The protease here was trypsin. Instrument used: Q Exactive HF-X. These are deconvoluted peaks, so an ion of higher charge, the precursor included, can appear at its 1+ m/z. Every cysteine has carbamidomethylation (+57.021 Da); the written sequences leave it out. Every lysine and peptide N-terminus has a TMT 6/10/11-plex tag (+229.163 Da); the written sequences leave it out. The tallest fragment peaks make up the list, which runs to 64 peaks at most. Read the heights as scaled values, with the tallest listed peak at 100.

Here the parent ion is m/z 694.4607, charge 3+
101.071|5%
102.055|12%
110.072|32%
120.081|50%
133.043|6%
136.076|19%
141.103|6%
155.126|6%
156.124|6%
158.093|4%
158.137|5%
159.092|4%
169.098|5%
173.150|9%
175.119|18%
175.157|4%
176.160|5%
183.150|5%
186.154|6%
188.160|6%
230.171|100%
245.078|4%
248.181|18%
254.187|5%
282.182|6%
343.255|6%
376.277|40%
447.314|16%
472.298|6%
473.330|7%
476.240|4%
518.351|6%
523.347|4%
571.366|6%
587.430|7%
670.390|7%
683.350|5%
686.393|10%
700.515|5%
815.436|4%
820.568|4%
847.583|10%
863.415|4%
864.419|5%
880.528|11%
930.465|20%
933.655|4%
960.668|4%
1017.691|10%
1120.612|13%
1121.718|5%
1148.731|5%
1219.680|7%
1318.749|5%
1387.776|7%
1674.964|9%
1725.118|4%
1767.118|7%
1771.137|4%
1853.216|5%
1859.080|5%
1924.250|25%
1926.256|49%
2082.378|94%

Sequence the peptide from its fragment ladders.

At charge 3+, a precursor m/z of 694.4607 gives a neutral mass of 2080.360 Da.

The y-ion series, read from the C-terminus, with a start of 19.018 (water plus a proton):
y1 376.277: +357.259 = K(+229.16)
y3 820.568: +444.291 = a mass that would fit K(+229.16) + S
y4 933.655: +113.087 = L/I
y6 1121.718: +188.063 = a mass that would fit G + M, or S + T
Remainder from the last y ion to MH+: 959.65 = a gap of unknown composition

b fragments, read from the N-terminus, starting with one proton (1.007):
b1 587.430: +586.423 = K(+229.16) with the terminal +229.16
b2 700.515: +113.085 = L/I
b3 847.583: +147.068 = F
b4 960.668: +113.085 = L/I
b5 1017.691: +57.023 = G
b6 1148.731: +131.040 = M

Sequence with mass gaps: KLFLGML(444.291 Da)K. I and L are not distinguished.

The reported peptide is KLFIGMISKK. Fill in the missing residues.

- SK[TMT6plex]: calculated 444.290, observed 444.291
Total: 2080.362 Da calculated, 2080.360 Da from the precursor.

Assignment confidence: 0.99
Ion assignments: 230.171 is whole tag, 120.081 is imm F, 376.277 is y1, 847.583 is b3, 1017.691 is b5, 587.430 is b1, 700.515 is b2, 1121.718 is y6, 1148.731 is b6, 960.668 is b4, 820.568 is y3, 933.655 is y4